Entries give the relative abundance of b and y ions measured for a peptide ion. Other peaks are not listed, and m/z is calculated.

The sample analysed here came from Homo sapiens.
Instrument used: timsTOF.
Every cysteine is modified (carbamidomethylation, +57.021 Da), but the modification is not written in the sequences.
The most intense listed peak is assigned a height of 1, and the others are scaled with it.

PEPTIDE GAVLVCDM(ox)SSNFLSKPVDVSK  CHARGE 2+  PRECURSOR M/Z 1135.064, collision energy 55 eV
341.218 1.000 <b(4)> | 440.287 0.313 <b(5)> | 448.240 0.453 <y(4)> |
644.361 0.284 <y(6)> | 715.344 0.492 <b(7)> | 772.456 0.269 <y(7)> |
859.488 0.234 <y(8)> | 972.572 0.249 <y(9)> | 1233.684 0.104 <y(11)>

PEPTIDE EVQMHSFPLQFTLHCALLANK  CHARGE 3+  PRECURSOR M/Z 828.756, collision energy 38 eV
261.156 0.453 <y(2)> | 332.193 0.390 <y(3)> | 357.177 0.528 <b(3)> |
430.192 0.937 <b(7)++> | 445.277 0.352 <y(4)> | 463.747 0.516 <y(8)++> |
478.718 0.962 <b(8)++> | 488.217 0.440 <b(4)> | 520.289 0.667 <y(9)++> |
535.260 0.880 <b(9)++> | 558.361 0.522 <y(5)> | 570.813 0.547 <y(10)++> |
599.290 0.176 <b(10)++> | 625.276 1.000 <b(5)> | 629.398 0.138 <y(6)> |
644.348 0.182 <y(11)++> | 672.824 0.453 <b(11)++> | 708.377 0.830 <y(12)++> |
712.308 0.528 <b(6)> | 723.348 0.642 <b(12)++> | 789.429 0.843 <y(7)> |
813.445 0.377 <y(14)++> | 848.419 0.233 <b(14)++> | 859.377 0.358 <b(7)> |
886.979 0.679 <y(15)++> | 926.488 0.113 <y(8)> | 928.435 0.591 <b(15)++> |
930.495 0.057 <y(16)++> | 963.953 0.503 <b(16)++> | 999.025 0.226 <y(17)++> |
1020.495 0.296 <b(17)++> | 1039.572 0.126 <y(9)> | 1064.545 0.528 <y(18)++> |
1069.514 0.289 <b(9)> | 1077.037 0.245 <b(18)++> | 1112.556 0.994 <b(19)++> |
1128.574 0.509 <y(19)++> | 1169.577 0.321 <b(20)++> | 1197.572 0.472 <b(10)> |
1344.641 0.076 <b(11)> | 1415.746 0.063 <y(12)>

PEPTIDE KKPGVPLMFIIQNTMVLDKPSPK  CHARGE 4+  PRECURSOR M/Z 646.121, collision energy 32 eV
556.345 0.191 <y(5)> | 607.393 0.391 <b(6)> | 671.372 0.082 <y(6)> |
679.361 1.000 <y(12)++> | 720.477 0.091 <b(7)> | 784.455 0.100 <b(14)++> |
784.456 0.464 <y(7)> | 792.445 0.754 <y(14)++> | 931.499 0.718 <y(16)++>

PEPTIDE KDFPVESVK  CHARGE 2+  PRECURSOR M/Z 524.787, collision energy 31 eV
244.129 0.140 <b(2)> | 333.213 0.564 <y(3)> | 391.198 0.341 <b(3)> |
462.256 0.279 <y(4)> | 488.250 0.162 <b(4)> | 561.324 0.559 <y(5)> |
587.319 0.173 <b(5)> | 658.377 1.000 <y(6)> | 716.361 0.341 <b(6)> |
803.393 0.285 <b(7)> | 805.445 0.251 <y(7)> | 902.462 0.262 <b(8)> |
920.472 0.508 <y(8)>

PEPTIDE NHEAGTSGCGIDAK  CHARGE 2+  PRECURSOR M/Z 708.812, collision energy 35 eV
381.152 0.569 <b(3)> | 452.189 1.000 <b(4)> | 807.367 0.422 <y(8)> |
1036.473 0.816 <y(11)> | 1165.515 0.358 <y(12)>

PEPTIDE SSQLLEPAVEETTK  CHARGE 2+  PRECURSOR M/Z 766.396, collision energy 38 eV
303.130 1.000 <b(3)> | 416.214 0.503 <b(4)> | 478.251 0.476 <y(4)> |
529.298 0.352 <b(5)> | 607.293 0.538 <y(5)> | 658.341 0.393 <b(6)> |
874.452 0.683 <y(8)> | 1003.494 0.152 <y(9)> | 1116.578 0.276 <y(10)> |
1229.662 0.062 <y(11)>

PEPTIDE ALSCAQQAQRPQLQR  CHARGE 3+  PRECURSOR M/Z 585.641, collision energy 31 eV
272.160 0.214 <b(3)> | 399.241 0.340 <y(6)++> | 498.789 0.913 <y(8)++> |
562.818 0.942 <y(9)++> | 626.847 1.000 <y(10)++> | 662.366 0.272 <y(11)++> |
742.381 0.223 <y(12)++> | 785.897 0.835 <y(13)++> | 790.902 0.476 <b(14)++> |
830.383 0.437 <b(8)> | 842.439 0.757 <y(14)++>

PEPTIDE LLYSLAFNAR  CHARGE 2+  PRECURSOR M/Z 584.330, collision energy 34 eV
390.239 0.771 <b(3)> | 507.267 0.976 <y(4)> | 578.305 0.205 <y(5)> |
590.355 0.385 <b(5)> | 691.389 1.000 <y(6)> | 778.421 0.590 <y(7)> |
941.484 0.402 <y(8)> | 1054.568 0.328 <y(9)>

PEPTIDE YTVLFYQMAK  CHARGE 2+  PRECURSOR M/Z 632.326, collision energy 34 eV
477.249 1.000 <y(4)> | 640.312 0.891 <y(5)> | 787.381 0.932 <y(6)> |
787.403 0.794 <b(6)> | 900.465 1.000 <y(7)> | 999.533 0.671 <y(8)> |
1046.502 0.192 <b(8)>

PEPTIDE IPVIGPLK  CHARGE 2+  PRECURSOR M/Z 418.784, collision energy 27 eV
357.250 0.730 <y(3)> | 414.271 1.000 <y(4)> | 480.318 0.635 <b(5)> |
527.355 0.665 <y(5)> | 577.371 0.138 <b(6)> | 626.424 0.455 <y(6)> |
723.476 0.521 <y(7)>

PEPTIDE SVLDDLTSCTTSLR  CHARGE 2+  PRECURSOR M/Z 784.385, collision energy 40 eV
300.192 0.624 <b(3)> | 476.283 0.525 <y(4)> | 577.330 0.555 <y(5)> |
643.330 0.782 <b(6)> | 824.393 0.861 <y(7)> | 925.441 0.653 <y(8)> |
991.440 0.604 <b(9)> | 1038.525 0.614 <y(9)> | 1092.488 0.465 <b(10)> |
1153.552 0.515 <y(10)> | 1268.579 1.000 <y(11)> | 1381.663 0.337 <y(12)>